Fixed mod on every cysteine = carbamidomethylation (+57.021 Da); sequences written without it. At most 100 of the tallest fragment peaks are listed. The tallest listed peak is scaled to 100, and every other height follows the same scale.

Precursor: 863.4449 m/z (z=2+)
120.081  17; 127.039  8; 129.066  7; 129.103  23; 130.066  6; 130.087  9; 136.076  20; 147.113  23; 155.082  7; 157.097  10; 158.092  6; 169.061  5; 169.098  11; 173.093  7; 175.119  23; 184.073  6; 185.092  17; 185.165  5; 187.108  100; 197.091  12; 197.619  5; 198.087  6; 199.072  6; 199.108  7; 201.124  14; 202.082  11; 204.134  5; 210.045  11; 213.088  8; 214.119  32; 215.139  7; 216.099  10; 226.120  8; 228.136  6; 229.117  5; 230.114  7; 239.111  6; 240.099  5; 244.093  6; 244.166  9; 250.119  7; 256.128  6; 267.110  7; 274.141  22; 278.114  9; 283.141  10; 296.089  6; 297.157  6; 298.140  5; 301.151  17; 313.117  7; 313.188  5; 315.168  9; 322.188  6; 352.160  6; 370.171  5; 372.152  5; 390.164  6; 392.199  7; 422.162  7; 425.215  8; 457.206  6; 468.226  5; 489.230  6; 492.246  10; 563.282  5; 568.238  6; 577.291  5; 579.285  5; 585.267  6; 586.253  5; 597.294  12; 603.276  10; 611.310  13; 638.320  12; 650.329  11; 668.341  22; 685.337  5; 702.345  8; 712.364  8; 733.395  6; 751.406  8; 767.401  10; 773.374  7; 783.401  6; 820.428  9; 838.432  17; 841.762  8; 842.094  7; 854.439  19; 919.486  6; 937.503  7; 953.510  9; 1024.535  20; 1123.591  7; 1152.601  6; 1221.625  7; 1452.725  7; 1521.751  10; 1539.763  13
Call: VNSSSQVAVAATHSLSPA (99%)
Modified residues: none
Calculated monoisotopic mass: 1724.8693 Da
Mass error: +3.4 ppm
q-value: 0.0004
Species: Caenorhabditis elegans
Interpreted peaks: [(169.098, "y2-H2O"), (187.108, "y2"), (197.091, "b2-NH3"), (214.119, "b2"), (256.128, "y3-H2O"), (274.141, "y3"), (283.141, "b3-H2O"), (297.157, "SQV-H2O internal"), (301.151, "b3"), (313.188, "AVAA internal"), (315.168, "SQV internal"), (370.171, "b4-H2O"), (390.164, "SSSQ internal"), (425.215, "HSLS internal"), (457.206, "b5-H2O"), (585.267, "b6-H2O"), (586.253, "b6-NH3"), (603.276, "b6"), (611.310, "y6"), (702.345, "b7"), (712.364, "y7"), (773.374, "b8"), (783.401, "y8"), (854.439, "y9"), (953.510, "y10"), (1024.535, "y11"), (1452.725, "b15"), (1521.751, "b16-H2O"), (1539.763, "b16")]

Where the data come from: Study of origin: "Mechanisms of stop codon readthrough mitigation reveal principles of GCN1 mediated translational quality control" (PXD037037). Species in the dataset: Caenorhabditis elegans and Homo sapiens. Proteolytic enzyme: trypsin. Acquisition details: instrument Q Exactive HF, fragmentation HCD.